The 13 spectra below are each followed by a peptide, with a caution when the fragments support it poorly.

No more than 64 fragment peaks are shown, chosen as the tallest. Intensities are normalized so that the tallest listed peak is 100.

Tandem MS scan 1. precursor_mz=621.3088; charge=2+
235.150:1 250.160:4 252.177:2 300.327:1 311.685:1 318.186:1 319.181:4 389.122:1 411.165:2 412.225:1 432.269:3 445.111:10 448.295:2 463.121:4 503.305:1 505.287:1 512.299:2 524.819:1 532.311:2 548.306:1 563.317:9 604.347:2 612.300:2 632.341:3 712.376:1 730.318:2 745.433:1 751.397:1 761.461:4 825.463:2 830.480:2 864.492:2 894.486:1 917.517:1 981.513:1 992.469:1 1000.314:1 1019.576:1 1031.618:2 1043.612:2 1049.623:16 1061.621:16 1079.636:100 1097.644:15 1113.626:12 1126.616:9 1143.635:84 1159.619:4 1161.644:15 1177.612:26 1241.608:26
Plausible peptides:
1) LAR[Label:13C(6)]ESS[Phospho]LM[Oxidation]AR[Label:13C(6)] 70%
Identified fragments:
235.150 1 y2-NH3
250.160 4 unknown
252.177 2 y2
300.327 1 unknown
311.685 1 unknown
318.186 1 unknown
319.181 4 unknown
389.122 1 unknown
411.165 2 unknown
412.225 1 unknown
432.269 3 unknown
445.111 10 unknown
448.295 2 y4-CH4SO
463.121 4 unknown
503.305 1 unknown
505.287 1 unknown
512.299 2 y4
524.819 1 unknown
532.311 2 unknown
548.306 1 unknown
563.317 9 b5
604.347 2 unknown
612.300 2 parent-H2O(2+)
632.341 3 b6-H3PO4
712.376 1 unknown
730.318 2 b6
745.433 1 b7-H3PO4
751.397 1 unknown
761.461 4 unknown
825.463 2 unknown
830.480 2 unknown
864.492 2 unknown
894.486 1 unknown
917.517 1 unknown
981.513 1 unknown
992.469 1 unknown
1000.314 1 unknown
1019.576 1 unknown
1031.618 2 unknown
1043.612 2 unknown
1049.623 16 unknown
1061.621 16 unknown
1079.636 100 unknown
1097.644 15 unknown
1113.626 12 unknown
1126.616 9 unknown
1143.635 84 unknown
1159.619 4 unknown
1161.644 15 unknown
1177.612 26 unknown
1241.608 26 parent

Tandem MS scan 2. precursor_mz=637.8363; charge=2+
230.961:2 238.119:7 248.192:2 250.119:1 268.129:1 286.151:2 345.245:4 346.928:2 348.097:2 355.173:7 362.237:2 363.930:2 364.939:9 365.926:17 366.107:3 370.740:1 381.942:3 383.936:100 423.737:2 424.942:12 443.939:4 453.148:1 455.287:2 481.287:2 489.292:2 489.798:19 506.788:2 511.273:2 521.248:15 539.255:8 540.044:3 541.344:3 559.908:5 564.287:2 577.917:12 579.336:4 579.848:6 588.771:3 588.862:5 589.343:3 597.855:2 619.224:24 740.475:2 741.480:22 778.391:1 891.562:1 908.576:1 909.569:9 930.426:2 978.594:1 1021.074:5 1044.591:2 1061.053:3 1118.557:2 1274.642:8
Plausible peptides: unidentified

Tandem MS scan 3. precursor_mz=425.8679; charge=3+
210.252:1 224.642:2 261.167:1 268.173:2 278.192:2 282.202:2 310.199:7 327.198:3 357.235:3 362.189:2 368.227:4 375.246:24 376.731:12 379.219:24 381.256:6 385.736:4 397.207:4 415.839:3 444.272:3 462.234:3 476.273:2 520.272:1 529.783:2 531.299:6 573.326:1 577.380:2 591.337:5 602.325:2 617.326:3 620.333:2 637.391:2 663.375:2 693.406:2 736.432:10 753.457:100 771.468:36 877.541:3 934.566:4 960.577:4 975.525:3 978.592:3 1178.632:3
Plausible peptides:
1) T[Phospho]TSR[Label:13C(6)]S[Phospho]PVLSR[Label:13C(6)] 15%
2) TTS[Phospho]R[Label:13C(6)]S[Phospho]PVLSR[Label:13C(6)] 15%
3) TT[Phospho]SR[Label:13C(6)]S[Phospho]PVLSR[Label:13C(6)] 5%
The site of the modification is ambiguous.
Identified fragments for the first candidate:
210.252 1 unknown
224.642 2 unknown
261.167 1 unknown
268.173 2 y2
278.192 2 unknown
282.202 2 unknown
310.199 7 unknown
327.198 3 unknown
357.235 3 unknown
362.189 2 unknown
368.227 4 unknown
375.246 24 unknown
376.731 12 unknown
379.219 24 unknown
381.256 6 y3
385.736 4 unknown
397.207 4 unknown
415.839 3 unknown
444.272 3 unknown
462.234 3 unknown
476.273 2 unknown
520.272 1 unknown
529.783 2 unknown
531.299 6 unknown
573.326 1 unknown
577.380 2 y5
591.337 5 unknown
602.325 2 unknown
617.326 3 unknown
620.333 2 unknown
637.391 2 unknown
663.375 2 unknown
693.406 2 unknown
736.432 10 unknown
753.457 100 unknown
771.468 36 unknown
877.541 3 unknown
934.566 4 unknown
960.577 4 unknown
975.525 3 y8-H2O
978.592 3 unknown
1178.632 3 unknown

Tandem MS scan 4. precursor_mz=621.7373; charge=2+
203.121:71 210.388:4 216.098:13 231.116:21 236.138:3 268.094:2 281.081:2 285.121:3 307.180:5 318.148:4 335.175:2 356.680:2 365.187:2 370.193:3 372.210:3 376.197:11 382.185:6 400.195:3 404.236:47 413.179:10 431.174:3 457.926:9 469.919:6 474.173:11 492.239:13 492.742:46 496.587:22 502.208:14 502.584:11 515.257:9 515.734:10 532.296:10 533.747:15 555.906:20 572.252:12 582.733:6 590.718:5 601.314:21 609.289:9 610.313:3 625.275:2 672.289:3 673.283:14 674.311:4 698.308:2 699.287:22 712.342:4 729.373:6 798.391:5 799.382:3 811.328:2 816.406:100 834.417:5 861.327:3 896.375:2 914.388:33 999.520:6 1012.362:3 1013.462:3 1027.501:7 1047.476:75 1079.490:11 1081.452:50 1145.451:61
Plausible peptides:
1) MVSQS[Phospho]QPGS[Phospho]R[Label:13C(6)] 98%
Elemental formula: C36[13C]6H75N15O22P2S | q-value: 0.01
Identified fragments:
203.121 71 a2
210.388 4 unknown
216.098 13 unknown
231.116 21 b2
236.138 3 unknown
268.094 2 unknown
281.081 2 unknown
285.121 3 unknown
307.180 5 y3-H3PO4
318.148 4 b3
335.175 2 unknown
356.680 2 unknown
365.187 2 unknown
370.193 3 unknown
372.210 3 unknown
376.197 11 unknown
382.185 6 unknown
400.195 3 unknown
404.236 47 y4-H3PO4
413.179 10 unknown
431.174 3 unknown
457.926 9 unknown
469.919 6 unknown
474.173 11 unknown
492.239 13 unknown
492.742 46 unknown
496.587 22 unknown
502.208 14 y4
502.584 11 unknown
515.257 9 unknown
515.734 10 unknown
532.296 10 y5-H3PO4
533.747 15 unknown
555.906 20 unknown
572.252 12 unknown
582.733 6 unknown
590.718 5 unknown
601.314 21 unknown
609.289 9 unknown
610.313 3 unknown
625.275 2 unknown
672.289 3 unknown
673.283 14 unknown
674.311 4 unknown
698.308 2 unknown
699.287 22 y6-H3PO4
712.342 4 unknown
729.373 6 unknown
798.391 5 unknown
799.382 3 unknown
811.328 2 unknown
816.406 100 unknown
834.417 5 unknown
861.327 3 unknown
896.375 2 unknown
914.388 33 y8-H3PO4
999.520 6 unknown
1012.362 3 y8
1013.462 3 y9-H3PO4
1027.501 7 unknown
1047.476 75 unknown
1079.490 11 unknown
1081.452 50 unknown
1145.451 61 unknown

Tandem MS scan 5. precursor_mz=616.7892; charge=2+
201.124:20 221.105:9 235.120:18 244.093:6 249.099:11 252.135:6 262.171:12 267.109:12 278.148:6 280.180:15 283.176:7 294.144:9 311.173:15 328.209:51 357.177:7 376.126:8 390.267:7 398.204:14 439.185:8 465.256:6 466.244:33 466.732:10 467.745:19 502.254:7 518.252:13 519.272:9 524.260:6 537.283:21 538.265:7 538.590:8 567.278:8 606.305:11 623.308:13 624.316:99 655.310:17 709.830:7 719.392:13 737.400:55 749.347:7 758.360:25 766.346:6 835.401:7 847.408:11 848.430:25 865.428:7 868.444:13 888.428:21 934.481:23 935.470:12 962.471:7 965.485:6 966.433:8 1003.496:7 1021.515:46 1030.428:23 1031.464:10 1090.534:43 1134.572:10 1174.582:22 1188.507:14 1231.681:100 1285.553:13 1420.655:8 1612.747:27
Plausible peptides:
1) LSS[Phospho]QISAGEEK[Label:2H(4)] 99%
Elemental formula: C47H78[2H]4N13O23P | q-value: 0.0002
Identified fragments:
201.124 20 b2
221.105 9 unknown
235.120 18 unknown
244.093 6 unknown
249.099 11 unknown
252.135 6 unknown
262.171 12 y2-H2O
267.109 12 unknown
278.148 6 unknown
280.180 15 y2
283.176 7 unknown
294.144 9 unknown
311.173 15 unknown
328.209 51 unknown
357.177 7 unknown
376.126 8 unknown
390.267 7 unknown
398.204 14 b4-H3PO4
439.185 8 unknown
465.256 6 unknown
466.244 33 y4
466.732 10 unknown
467.745 19 y9-H3PO4(2+)
502.254 7 unknown
518.252 13 unknown
519.272 9 y5-H2O
524.260 6 unknown
537.283 21 y5
538.265 7 unknown
538.590 8 unknown
567.278 8 unknown
606.305 11 y6-H2O
623.308 13 unknown
624.316 99 y6
655.310 17 unknown
709.830 7 unknown
719.392 13 y7-H2O
737.400 55 y7
749.347 7 unknown
758.360 25 unknown
766.346 6 unknown
835.401 7 unknown
847.408 11 unknown
848.430 25 y8-NH3
865.428 7 unknown
868.444 13 unknown
888.428 21 unknown
934.481 23 y9-H3PO4
935.470 12 unknown
962.471 7 unknown
965.485 6 unknown
966.433 8 unknown
1003.496 7 unknown
1021.515 46 y10-H3PO4
1030.428 23 unknown
1031.464 10 unknown
1090.534 43 unknown
1134.572 10 unknown
1174.582 22 unknown
1188.507 14 unknown
1231.681 100 unknown
1285.553 13 unknown
1420.655 8 unknown
1612.747 27 unknown

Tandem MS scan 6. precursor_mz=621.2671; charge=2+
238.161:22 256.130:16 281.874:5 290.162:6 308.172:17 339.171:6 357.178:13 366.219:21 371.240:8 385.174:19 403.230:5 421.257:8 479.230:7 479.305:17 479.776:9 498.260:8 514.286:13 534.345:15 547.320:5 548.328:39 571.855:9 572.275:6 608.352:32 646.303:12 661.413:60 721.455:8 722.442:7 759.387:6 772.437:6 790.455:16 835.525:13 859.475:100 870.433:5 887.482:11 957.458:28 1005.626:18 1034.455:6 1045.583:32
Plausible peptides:
1) SVS[Phospho]ELS[Phospho]LQGR[Label:13C(6)] 95%
Elemental formula: C38[13C]6H80N14O23P2
Identified fragments:
238.161 22 y2
256.130 16 b3-H3PO4
281.874 5 unknown
290.162 6 unknown
308.172 17 unknown
339.171 6 unknown
357.178 13 unknown
366.219 21 y3
371.240 8 unknown
385.174 19 b4-H3PO4
403.230 5 unknown
421.257 8 unknown
479.230 7 y8-H3PO4(2+)
479.305 17 y4
479.776 9 unknown
498.260 8 b5-H3PO4
514.286 13 unknown
534.345 15 unknown
547.320 5 unknown
548.328 39 y5-H3PO4
571.855 9 unknown
572.275 6 parent-H3PO4(2+)
608.352 32 unknown
646.303 12 y5
661.413 60 y6-H3PO4
721.455 8 unknown
722.442 7 unknown
759.387 6 y6
772.437 6 unknown
790.455 16 y7-H3PO4
835.525 13 unknown
859.475 100 unknown
870.433 5 unknown
887.482 11 unknown
957.458 28 y8-H3PO4
1005.626 18 unknown
1034.455 6 unknown
1045.583 32 unknown

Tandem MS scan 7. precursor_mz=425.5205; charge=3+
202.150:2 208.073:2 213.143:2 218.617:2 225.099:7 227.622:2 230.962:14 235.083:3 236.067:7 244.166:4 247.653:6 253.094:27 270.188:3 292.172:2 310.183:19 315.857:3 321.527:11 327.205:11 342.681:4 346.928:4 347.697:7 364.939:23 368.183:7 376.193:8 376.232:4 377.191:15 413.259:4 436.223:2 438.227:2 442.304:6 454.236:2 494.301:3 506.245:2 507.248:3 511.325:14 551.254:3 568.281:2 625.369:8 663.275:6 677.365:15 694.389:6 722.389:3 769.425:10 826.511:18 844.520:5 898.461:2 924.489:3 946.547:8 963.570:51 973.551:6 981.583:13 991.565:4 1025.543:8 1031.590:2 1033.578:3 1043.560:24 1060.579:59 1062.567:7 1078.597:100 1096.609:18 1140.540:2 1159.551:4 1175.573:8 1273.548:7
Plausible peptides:
1) DHK[Label:2H(4)]S[Phospho]NS[Phospho]K[Label:2H(4)]ER[Label:13C(6)] 99%
Elemental formula: C37[13C]6H67[2H]8N17O23P2
Identified fragments:
202.150 2 unknown
208.073 2 unknown
213.143 2 y3-NH3(2+)
218.617 2 unknown
225.099 7 a2
227.622 2 b4-H3PO4(2+)
230.962 14 unknown
235.083 3 b2-H2O
236.067 7 unknown
244.166 4 unknown
247.653 6 unknown
253.094 27 b2
270.188 3 unknown
292.172 2 y2-H2O
310.183 19 y2
315.857 3 unknown
321.527 11 unknown
327.205 11 unknown
342.681 4 unknown
346.928 4 unknown
347.697 7 unknown
364.939 23 unknown
368.183 7 b3-NH3
376.193 8 unknown
376.232 4 unknown
377.191 15 unknown
413.259 4 unknown
436.223 2 unknown
438.227 2 unknown
442.304 6 y3
454.236 2 b4-H3PO4
494.301 3 unknown
506.245 2 unknown
507.248 3 unknown
511.325 14 y4-H3PO4
551.254 3 unknown
568.281 2 b5-H3PO4
625.369 8 y5-H3PO4
663.275 6 unknown
677.365 15 unknown
694.389 6 unknown
722.389 3 unknown
769.425 10 unknown
826.511 18 unknown
844.520 5 unknown
898.461 2 unknown
924.489 3 y7-H3PO4
946.547 8 unknown
963.570 51 unknown
973.551 6 unknown
981.583 13 unknown
991.565 4 unknown
1025.543 8 unknown
1031.590 2 unknown
1033.578 3 unknown
1043.560 24 unknown
1060.579 59 unknown
1062.567 7 unknown
1078.597 100 unknown
1096.609 18 unknown
1140.540 2 unknown
1159.551 4 unknown
1175.573 8 unknown
1273.548 7 unknown

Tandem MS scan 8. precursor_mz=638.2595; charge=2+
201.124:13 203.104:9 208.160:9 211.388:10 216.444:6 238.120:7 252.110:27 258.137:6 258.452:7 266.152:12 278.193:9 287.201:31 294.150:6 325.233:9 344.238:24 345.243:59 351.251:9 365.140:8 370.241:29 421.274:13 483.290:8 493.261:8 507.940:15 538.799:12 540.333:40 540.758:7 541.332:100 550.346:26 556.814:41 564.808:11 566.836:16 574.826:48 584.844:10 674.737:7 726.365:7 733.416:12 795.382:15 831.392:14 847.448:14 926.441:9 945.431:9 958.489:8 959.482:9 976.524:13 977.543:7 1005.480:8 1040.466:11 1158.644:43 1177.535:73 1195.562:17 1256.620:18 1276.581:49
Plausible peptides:
1) HNMS[Phospho]GGEFQGK[Label:2H(4)] 90%
Elemental formula: C49H71[2H]4N16O20PS | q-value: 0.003
Identified fragments:
201.124 13 unknown
203.104 9 unknown
208.160 9 y2
211.388 10 unknown
216.444 6 unknown
238.120 7 unknown
252.110 27 b2
258.137 6 unknown
258.452 7 unknown
266.152 12 unknown
278.193 9 unknown
287.201 31 unknown
294.150 6 unknown
325.233 9 unknown
344.238 24 unknown
345.243 59 unknown
351.251 9 unknown
365.140 8 b3-H2O
370.241 29 unknown
421.274 13 unknown
483.290 8 y4
493.261 8 unknown
507.940 15 unknown
538.799 12 unknown
540.333 40 unknown
540.758 7 unknown
541.332 100 unknown
550.346 26 unknown
556.814 41 unknown
564.808 11 unknown
566.836 16 unknown
574.826 48 unknown
584.844 10 unknown
674.737 7 unknown
726.365 7 y7
733.416 12 unknown
795.382 15 y8-H3PO4
831.392 14 unknown
847.448 14 unknown
926.441 9 y9-H3PO4
945.431 9 unknown
958.489 8 unknown
959.482 9 unknown
976.524 13 unknown
977.543 7 unknown
1005.480 8 unknown
1040.466 11 y10-H3PO4
1158.644 43 unknown
1177.535 73 unknown
1195.562 17 unknown
1256.620 18 unknown
1276.581 49 unknown

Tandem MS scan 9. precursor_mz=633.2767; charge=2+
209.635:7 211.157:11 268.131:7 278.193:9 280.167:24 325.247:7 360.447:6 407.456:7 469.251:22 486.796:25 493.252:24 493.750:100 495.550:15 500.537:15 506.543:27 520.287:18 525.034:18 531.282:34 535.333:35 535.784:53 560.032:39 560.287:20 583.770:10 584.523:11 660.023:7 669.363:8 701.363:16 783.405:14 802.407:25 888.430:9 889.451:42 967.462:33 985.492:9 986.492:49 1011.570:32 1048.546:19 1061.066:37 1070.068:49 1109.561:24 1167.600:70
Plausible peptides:
1) TVS[Phospho]DNSLSNSR[Label:13C(6)] 50%
2) T[Phospho]VSDNSLSNSR[Label:13C(6)] 15%
The site of the modification is ambiguous.
Identified fragments for the first candidate:
209.635 7 unknown
211.157 11 unknown
268.131 7 unknown
278.193 9 unknown
280.167 24 unknown
325.247 7 unknown
360.447 6 unknown
407.456 7 unknown
469.251 22 y4
486.796 25 unknown
493.252 24 unknown
493.750 100 unknown
495.550 15 unknown
500.537 15 unknown
506.543 27 unknown
520.287 18 unknown
525.034 18 unknown
531.282 34 unknown
535.333 35 unknown
535.784 53 unknown
560.032 39 unknown
560.287 20 unknown
583.770 10 unknown
584.523 11 unknown
660.023 7 unknown
669.363 8 y6
701.363 16 unknown
783.405 14 y7
802.407 25 unknown
888.430 9 unknown
889.451 42 unknown
967.462 33 y9-H3PO4
985.492 9 unknown
986.492 49 unknown
1011.570 32 unknown
1048.546 19 unknown
1061.066 37 unknown
1070.068 49 unknown
1109.561 24 unknown
1167.600 70 unknown

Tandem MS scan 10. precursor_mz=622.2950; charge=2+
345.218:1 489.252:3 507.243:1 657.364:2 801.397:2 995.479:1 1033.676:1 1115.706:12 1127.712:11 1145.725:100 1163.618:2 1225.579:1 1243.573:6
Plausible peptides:
1) R[Label:13C(6)]EQS[Phospho]PSQHGK[Label:2H(4)] 90%
Elemental formula: C40[13C]6H73[2H]4N18O20P | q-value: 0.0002
Identified fragments:
345.218 1 y3
489.252 3 b4-H3PO4
507.243 1 unknown
657.364 2 y6
801.397 2 b7-H3PO4
995.479 1 b9-H3PO4
1033.676 1 unknown
1115.706 12 unknown
1127.712 11 unknown
1145.725 100 unknown
1163.618 2 unknown
1225.579 1 unknown
1243.573 6 unknown

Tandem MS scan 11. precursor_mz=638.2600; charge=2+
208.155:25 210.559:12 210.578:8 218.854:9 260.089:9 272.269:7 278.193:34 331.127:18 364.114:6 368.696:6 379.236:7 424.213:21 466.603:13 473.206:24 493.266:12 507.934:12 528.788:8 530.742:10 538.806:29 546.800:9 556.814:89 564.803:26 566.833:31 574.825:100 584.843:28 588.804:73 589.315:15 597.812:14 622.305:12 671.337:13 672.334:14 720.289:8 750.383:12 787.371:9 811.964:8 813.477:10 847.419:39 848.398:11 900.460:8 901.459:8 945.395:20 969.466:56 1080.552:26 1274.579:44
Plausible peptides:
1) ASGDPGASGMS[Phospho]PR[Label:13C(6)] 50%
2) ASGDPGAS[Phospho]GMSPR[Label:13C(6)] 20%
The site of the modification is ambiguous.
Identified fragments for the first candidate:
208.155 25 unknown
210.559 12 unknown
210.578 8 unknown
218.854 9 unknown
260.089 9 unknown
272.269 7 unknown
278.193 34 y2
331.127 18 b4
364.114 6 unknown
368.696 6 unknown
379.236 7 unknown
424.213 21 y9-H3PO4(2+)
466.603 13 unknown
473.206 24 y9(2+)
493.266 12 unknown
507.934 12 unknown
528.788 8 unknown
530.742 10 unknown
538.806 29 unknown
546.800 9 unknown
556.814 89 unknown
564.803 26 unknown
566.833 31 unknown
574.825 100 unknown
584.843 28 unknown
588.804 73 unknown
589.315 15 unknown
597.812 14 unknown
622.305 12 y6-H3PO4
671.337 13 unknown
672.334 14 unknown
720.289 8 y6
750.383 12 y8-H3PO4
787.371 9 unknown
811.964 8 unknown
813.477 10 unknown
847.419 39 y9-H3PO4
848.398 11 unknown
900.460 8 unknown
901.459 8 unknown
945.395 20 y9
969.466 56 unknown
1080.552 26 unknown
1274.579 44 unknown

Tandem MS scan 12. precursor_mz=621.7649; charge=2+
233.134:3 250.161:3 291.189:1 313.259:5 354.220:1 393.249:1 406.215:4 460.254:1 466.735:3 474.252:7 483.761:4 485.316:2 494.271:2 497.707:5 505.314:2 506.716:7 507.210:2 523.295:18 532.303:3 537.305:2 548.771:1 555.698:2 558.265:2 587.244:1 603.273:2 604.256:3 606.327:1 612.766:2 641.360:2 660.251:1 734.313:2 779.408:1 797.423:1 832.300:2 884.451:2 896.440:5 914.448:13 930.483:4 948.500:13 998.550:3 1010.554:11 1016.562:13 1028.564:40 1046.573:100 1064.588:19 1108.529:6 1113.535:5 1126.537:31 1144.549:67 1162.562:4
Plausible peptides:
1) SR[Label:13C(6)]SS[Phospho]SS[Phospho]GDR[Label:13C(6)]K[Label:2H(4)] 25%
2) SR[Label:13C(6)]SS[Phospho]S[Phospho]SGDR[Label:13C(6)]K[Label:2H(4)] 25%
3) SR[Label:13C(6)]S[Phospho]SSS[Phospho]GDR[Label:13C(6)]K[Label:2H(4)] 20%
4) SR[Label:13C(6)]S[Phospho]SS[Phospho]SGDR[Label:13C(6)]K[Label:2H(4)] 15%
The site of the modification is ambiguous.
Identified fragments for the first candidate:
233.134 3 b2-NH3
250.161 3 b2
291.189 1 unknown
313.259 5 y2
354.220 1 unknown
393.249 1 unknown
406.215 4 b4-H3PO4
460.254 1 unknown
466.735 3 unknown
474.252 7 unknown
483.761 4 unknown
485.316 2 y4
494.271 2 unknown
497.707 5 b9-H3PO4(2+)
505.314 2 unknown
506.716 7 unknown
507.210 2 unknown
523.295 18 unknown
532.303 3 unknown
537.305 2 unknown
548.771 1 unknown
555.698 2 unknown
558.265 2 unknown
587.244 1 unknown
603.273 2 unknown
604.256 3 unknown
606.327 1 unknown
612.766 2 parent-H2O(2+)
641.360 2 y6-H3PO4
660.251 1 b6-H3PO4
734.313 2 unknown
779.408 1 unknown
797.423 1 unknown
832.300 2 b8-H3PO4
884.451 2 unknown
896.440 5 unknown
914.448 13 unknown
930.483 4 unknown
948.500 13 unknown
998.550 3 unknown
1010.554 11 unknown
1016.562 13 unknown
1028.564 40 unknown
1046.573 100 unknown
1064.588 19 unknown
1108.529 6 unknown
1113.535 5 unknown
1126.537 31 unknown
1144.549 67 unknown
1162.562 4 unknown

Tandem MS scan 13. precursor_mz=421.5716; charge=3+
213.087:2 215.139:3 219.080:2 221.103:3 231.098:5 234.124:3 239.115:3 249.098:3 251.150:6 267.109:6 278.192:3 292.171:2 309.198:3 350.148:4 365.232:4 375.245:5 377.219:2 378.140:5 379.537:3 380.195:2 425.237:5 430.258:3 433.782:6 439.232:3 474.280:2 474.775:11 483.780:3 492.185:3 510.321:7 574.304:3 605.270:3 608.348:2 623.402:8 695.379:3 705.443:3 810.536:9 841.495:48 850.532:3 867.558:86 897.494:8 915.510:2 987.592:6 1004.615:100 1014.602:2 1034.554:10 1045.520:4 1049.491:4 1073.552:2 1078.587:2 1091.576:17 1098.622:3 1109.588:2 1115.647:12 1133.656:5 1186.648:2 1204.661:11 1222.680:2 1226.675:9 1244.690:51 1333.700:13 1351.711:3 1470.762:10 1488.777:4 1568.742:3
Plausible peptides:
1) EEHGGLIR[Label:13C(6)]SPR[Label:13C(6)] 99%
Elemental formula: C40[13C]12H87N19O17 | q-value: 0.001
Identified fragments:
213.087 2 unknown
215.139 3 unknown
219.080 2 unknown
221.103 3 unknown
231.098 5 a2
234.124 3 unknown
239.115 3 internal-EH-CO
249.098 3 internal-EH-H2O
251.150 6 unknown
267.109 6 internal-EH
278.192 3 y2
292.171 2 unknown
309.198 3 unknown
350.148 4 unknown
365.232 4 unknown
375.245 5 unknown
377.219 2 unknown
378.140 5 b3-H2O
379.537 3 unknown
380.195 2 unknown
425.237 5 unknown
430.258 3 unknown
433.782 6 unknown
439.232 3 unknown
474.280 2 unknown
474.775 11 unknown
483.780 3 unknown
492.185 3 b5-H2O
510.321 7 y4-NH3
574.304 3 unknown
605.270 3 b6-H2O
608.348 2 unknown
623.402 8 y5-NH3
695.379 3 unknown
705.443 3 unknown
810.536 9 y7
841.495 48 unknown
850.532 3 y8-NH3
867.558 86 y8
897.494 8 unknown
915.510 2 unknown
987.592 6 y9-NH3
1004.615 100 y9
1014.602 2 unknown
1034.554 10 unknown
1045.520 4 unknown
1049.491 4 unknown
1073.552 2 unknown
1078.587 2 unknown
1091.576 17 unknown
1098.622 3 unknown
1109.588 2 unknown
1115.647 12 y10-H2O
1133.656 5 y10
1186.648 2 unknown
1204.661 11 unknown
1222.680 2 unknown
1226.675 9 unknown
1244.690 51 unknown
1333.700 13 unknown
1351.711 3 unknown
1470.762 10 unknown
1488.777 4 unknown
1568.742 3 unknown

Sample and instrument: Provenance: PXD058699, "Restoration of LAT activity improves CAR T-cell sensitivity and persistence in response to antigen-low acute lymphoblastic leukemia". Organism of origin: Homo sapiens. Enzyme used for proteolysis: trypsin. For these measurements the instrument was Q Exactive HF-X. Peaks come from MaxQuant's processed lists, in which most multiply charged fragments are given as 1+.